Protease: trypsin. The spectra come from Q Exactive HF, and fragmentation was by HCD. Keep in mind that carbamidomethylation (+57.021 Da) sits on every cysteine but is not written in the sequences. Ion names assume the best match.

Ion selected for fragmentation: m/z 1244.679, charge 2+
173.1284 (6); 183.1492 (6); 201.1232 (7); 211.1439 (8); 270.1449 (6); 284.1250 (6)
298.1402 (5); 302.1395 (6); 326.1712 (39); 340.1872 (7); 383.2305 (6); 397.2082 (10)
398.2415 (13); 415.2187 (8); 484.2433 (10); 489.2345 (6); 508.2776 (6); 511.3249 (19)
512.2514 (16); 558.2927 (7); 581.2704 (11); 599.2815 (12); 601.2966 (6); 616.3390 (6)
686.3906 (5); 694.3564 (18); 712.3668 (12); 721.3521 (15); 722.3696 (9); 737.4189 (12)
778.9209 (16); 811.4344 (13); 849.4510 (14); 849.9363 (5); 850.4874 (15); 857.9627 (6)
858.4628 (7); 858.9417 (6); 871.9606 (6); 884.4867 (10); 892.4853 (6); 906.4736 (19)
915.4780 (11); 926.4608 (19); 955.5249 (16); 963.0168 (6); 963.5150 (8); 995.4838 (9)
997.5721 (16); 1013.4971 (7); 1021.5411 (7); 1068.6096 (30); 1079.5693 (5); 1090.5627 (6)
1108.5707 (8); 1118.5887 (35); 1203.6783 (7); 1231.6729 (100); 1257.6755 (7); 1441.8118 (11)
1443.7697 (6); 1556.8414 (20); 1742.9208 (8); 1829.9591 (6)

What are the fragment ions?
{"173.1284": "internal SI-28", "183.1492": "a_2", "201.1232": "internal SI", "211.1439": "b_2", "270.1449": "internal PTA", "326.1712": "internal PLD", "340.1872": "internal PEL", "383.2305": "b_4", "398.2415": "internal PTAK", "415.2187": "internal SIVD", "489.2345": "internal YPLD", "511.3249": "b_5", "512.2514": "internal PLDW", "558.2927": "internal PELFA", "599.2815": "internal PLDWS", "616.3390": "b_11^2", "712.3668": "internal PLDWSI", "721.3521": "internal PELFAY", "737.4189": "b_7", "778.9209": "b_14^2", "871.9606": "b_15^2", "906.4736": "b_16-18^2", "915.4780": "b_16^2", "963.0168": "b_17-18^2", "963.5150": "b_17-17^2", "997.5721": "b_9", "1068.6096": "b_10", "1203.6783": "a_11", "1231.6729": "b_11", "1257.6755": "y_11", "1441.8118": "b_13", "1556.8414": "b_14", "1742.9208": "b_15", "1829.9591": "b_16"}

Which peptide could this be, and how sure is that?
IPTAKPELFAYPLDWSIVDSIL
ID confidence: 0.98
Competing matches: nothing close

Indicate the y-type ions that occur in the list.
y11.